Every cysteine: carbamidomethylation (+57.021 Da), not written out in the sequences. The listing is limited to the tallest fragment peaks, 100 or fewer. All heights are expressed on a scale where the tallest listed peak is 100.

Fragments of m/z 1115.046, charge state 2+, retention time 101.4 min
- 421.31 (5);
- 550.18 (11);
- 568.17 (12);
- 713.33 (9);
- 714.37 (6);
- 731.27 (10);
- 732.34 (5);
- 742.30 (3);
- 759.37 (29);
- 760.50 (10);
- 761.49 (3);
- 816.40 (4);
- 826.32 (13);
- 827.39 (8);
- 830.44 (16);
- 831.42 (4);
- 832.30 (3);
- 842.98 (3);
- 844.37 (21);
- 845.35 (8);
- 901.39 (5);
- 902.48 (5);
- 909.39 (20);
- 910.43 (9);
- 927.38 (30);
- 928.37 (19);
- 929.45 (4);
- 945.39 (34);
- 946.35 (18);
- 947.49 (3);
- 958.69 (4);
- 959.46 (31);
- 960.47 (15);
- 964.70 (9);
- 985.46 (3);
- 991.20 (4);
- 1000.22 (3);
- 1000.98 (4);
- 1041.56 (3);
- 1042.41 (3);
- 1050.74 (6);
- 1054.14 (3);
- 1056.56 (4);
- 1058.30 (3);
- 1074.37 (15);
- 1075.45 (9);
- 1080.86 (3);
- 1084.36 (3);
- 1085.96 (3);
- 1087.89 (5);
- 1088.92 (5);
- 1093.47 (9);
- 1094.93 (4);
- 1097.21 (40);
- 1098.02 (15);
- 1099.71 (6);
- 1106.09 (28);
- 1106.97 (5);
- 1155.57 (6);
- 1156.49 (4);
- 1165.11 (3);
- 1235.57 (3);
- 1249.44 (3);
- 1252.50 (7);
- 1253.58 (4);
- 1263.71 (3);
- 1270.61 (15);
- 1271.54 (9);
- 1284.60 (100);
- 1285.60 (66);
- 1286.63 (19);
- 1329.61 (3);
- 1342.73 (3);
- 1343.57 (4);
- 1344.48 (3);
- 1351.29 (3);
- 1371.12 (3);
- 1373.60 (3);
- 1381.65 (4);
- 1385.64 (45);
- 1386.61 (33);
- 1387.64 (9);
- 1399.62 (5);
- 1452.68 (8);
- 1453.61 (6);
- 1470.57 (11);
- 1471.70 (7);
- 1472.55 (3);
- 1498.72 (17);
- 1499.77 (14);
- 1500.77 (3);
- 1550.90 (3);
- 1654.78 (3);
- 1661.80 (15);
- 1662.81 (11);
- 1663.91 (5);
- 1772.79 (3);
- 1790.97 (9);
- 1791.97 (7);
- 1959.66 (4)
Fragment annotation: b5-18 at 550.18, b5 at 568.17, b6-18 at 713.33, b6 at 731.27, b6+i at 732.34, y7-17 at 742.30, y7 at 759.37, y7+i at 760.50, a7 at 816.40, b7-18 at 826.32, b7-18+i at 827.39, y8 at 830.44, b7 at 844.37, b7+i at 845.35, b8-18 at 927.38, b8-18+i at 928.37, b8 at 945.39, b8+i at 946.35, y9 at 959.46, y9+i at 960.47, y17^2 at 964.70, b9 at 1042.41, y10-18 at 1056.56, y10 at 1074.37, y10+i at 1075.45, prec-18^2 at 1106.09, b10 at 1155.57, b10+i at 1156.49, b11-18 at 1252.50, b11-18+i at 1253.58, b11 at 1270.61, b11+i at 1271.54, y12 at 1284.60, y12+i at 1285.60, b12-18 at 1381.65, y13 at 1385.64, y13+i at 1386.61, b12 at 1399.62, b13-18 at 1452.68, b13-18+i at 1453.61, b13 at 1470.57, b13+i at 1471.70, y14 at 1498.72, y14+i at 1499.77, b15 at 1654.78, y15 at 1661.80, y15+i at 1662.81, y16-18 at 1772.79, y16 at 1790.97, y16+i at 1791.97
Putative peptide: ETAHEYLTPIDEAPSGMLVR [very high]
PTMs: none
Explained intensity: 74%
Bond coverage: 12 of 19
Measured neutral mass: 2228.077 Da

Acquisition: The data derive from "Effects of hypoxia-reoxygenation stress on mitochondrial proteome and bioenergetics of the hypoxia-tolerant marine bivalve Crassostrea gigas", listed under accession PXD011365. The sample is from Magallana gigas. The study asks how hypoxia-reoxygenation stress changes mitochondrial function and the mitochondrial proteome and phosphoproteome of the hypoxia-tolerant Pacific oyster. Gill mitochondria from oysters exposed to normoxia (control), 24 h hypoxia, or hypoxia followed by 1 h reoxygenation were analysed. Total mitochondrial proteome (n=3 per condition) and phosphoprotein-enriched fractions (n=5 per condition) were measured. Experimental condition: material: gill mitochondria; extract: phosphoprotein-enriched mitochondrial proteins. The proteins had been digested by trypsin. How were the ions fragmented? By CID. Fragment m/z values are accurate only to about 0.5.